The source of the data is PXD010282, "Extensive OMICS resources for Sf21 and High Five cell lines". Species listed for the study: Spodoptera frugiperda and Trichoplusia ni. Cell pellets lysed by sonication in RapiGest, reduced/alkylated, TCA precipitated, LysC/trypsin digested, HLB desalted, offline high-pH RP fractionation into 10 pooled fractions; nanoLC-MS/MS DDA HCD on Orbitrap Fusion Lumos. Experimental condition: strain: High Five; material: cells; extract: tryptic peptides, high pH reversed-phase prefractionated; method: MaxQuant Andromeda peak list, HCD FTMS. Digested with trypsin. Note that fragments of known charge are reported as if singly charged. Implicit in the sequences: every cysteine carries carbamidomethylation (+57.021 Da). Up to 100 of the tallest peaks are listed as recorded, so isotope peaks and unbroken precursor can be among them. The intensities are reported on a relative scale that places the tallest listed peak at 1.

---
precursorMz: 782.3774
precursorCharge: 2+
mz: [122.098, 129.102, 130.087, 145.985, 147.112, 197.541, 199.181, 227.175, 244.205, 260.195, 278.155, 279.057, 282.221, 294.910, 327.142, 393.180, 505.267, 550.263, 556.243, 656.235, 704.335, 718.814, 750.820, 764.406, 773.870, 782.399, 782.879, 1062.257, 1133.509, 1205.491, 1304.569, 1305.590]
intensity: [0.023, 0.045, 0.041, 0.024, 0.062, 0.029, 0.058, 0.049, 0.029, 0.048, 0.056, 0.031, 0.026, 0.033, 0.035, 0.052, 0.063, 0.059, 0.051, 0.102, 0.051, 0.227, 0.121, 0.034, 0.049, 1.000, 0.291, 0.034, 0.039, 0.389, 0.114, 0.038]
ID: ERYTPGPCEDVLK - 90%
Molecular formula: C67H106N18O23S; Calculated mass: 1562.7399 Da; Matched intensity: 29%; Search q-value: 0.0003; Protein's organism: Trichoplusia ni; Measured neutral mass: 1562.740 Da; Stretches of unproven order: E1-T4, P5-G6, P7-D10
Ions assigned: 129.102 is y1-H2O | 130.087 is y1-NH3 | 147.112 is y1 | 260.195 is y2 | 550.263 is b4 | 656.235 is int(PGPCED) | 704.335 is b6 | 773.870 is parent-NH3++ | 1205.491 is b10 | 1304.569 is b11